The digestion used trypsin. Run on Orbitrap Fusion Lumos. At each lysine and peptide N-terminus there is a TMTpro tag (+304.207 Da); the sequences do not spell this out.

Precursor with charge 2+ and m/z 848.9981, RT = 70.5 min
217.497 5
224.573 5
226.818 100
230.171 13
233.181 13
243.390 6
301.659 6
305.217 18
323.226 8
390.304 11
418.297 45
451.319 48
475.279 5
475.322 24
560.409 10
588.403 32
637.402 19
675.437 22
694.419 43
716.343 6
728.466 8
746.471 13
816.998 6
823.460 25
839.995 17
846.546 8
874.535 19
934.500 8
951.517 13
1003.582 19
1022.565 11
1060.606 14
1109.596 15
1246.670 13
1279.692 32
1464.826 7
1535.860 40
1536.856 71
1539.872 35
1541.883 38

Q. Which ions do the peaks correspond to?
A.
451.319: y1 +K
637.402: y2 +W
694.419: y3 +G
823.460: y4 +E
951.517: y5 +Q
1022.565: y6 +A
1109.596: y7 +S
1279.692: y9 +GL
418.297: b1 +L
475.322: b2 +G
588.403: b3 +L
675.437: b4 +S
746.471: b5 +A
874.535: b6 +Q
1003.582: b7 +E
1060.606: b8 +G
1246.670: b9 +W
934.500: y5-NH3
728.466: b5-H2O
390.304: a1
560.409: a3
839.995: parent-H2O++
305.217: whole tag

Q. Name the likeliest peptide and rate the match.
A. LGLSAQEGWK 99%

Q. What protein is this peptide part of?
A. Uncharacterized protein (Bd3066, Q6MIT2), residues 255 to 264.

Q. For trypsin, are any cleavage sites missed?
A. No, none.

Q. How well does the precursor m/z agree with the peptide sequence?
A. Computed m/z 848.9975, giving +0.7 ppm error.